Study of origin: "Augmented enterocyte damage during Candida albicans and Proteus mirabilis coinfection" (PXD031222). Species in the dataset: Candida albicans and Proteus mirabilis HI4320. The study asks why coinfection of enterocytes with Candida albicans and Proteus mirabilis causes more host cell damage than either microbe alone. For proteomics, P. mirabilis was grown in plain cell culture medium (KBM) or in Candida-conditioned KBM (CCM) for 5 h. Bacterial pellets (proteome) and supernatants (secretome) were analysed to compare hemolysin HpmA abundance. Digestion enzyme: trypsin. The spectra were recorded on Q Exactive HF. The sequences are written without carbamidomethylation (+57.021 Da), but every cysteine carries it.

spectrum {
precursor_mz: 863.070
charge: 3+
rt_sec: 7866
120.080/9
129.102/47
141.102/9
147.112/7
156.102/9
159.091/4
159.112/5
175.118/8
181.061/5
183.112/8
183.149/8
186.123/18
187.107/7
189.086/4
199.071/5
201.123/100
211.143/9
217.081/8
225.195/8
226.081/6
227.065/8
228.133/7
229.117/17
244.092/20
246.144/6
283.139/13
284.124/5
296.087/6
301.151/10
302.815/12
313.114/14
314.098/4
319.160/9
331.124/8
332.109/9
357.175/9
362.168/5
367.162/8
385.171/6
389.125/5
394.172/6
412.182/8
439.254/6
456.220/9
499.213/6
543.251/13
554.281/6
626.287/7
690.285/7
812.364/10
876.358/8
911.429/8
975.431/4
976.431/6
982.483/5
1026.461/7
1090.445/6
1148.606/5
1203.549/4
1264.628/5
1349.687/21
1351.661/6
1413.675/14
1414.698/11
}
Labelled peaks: [(147.112, "y1+"), (319.160, "y3+"), (456.220, "y4+"), (543.251, "y5+"), (690.285, "y6+"), (876.358, "y7+"), (975.431, "y8+"), (1203.549, "y10+"), (1413.675, "y12+"), (229.117, "b2+"), (357.175, "b3+"), (129.102, "y1-H2O+"), (301.151, "y3-H2O+"), (626.287, "y6-CH4SO+"), (812.364, "y7-CH4SO+"), (911.429, "y8-CH4SO+"), (1026.461, "y9-CH4SO+"), (1349.687, "y12-CH4SO+"), (201.123, "a2+"), (313.114, "internal QDS-H2O"), (314.098, "internal SED-H2O"), (331.124, "internal QDS"), (332.109, "internal SED"), (439.254, "internal PLLD"), (159.091, "imm(W)")]
Best hit: DIQDSVSEDGKPLLDVWM(+15.99)SHGDK
How sure: confident
Modifications: oxidation on M18
Elemental formula: C110H171N29O41S
Theoretical neutral mass: 2586.1908 Da
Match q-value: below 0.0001
Protein match: GMP synthase [glutamine-hydrolyzing] (guaA, B4EY59)
Observed mass: 2586.188 Da
Order not shown by the fragments: D1-I2, D4-K11, P12-L13, L14-D15, G21-D22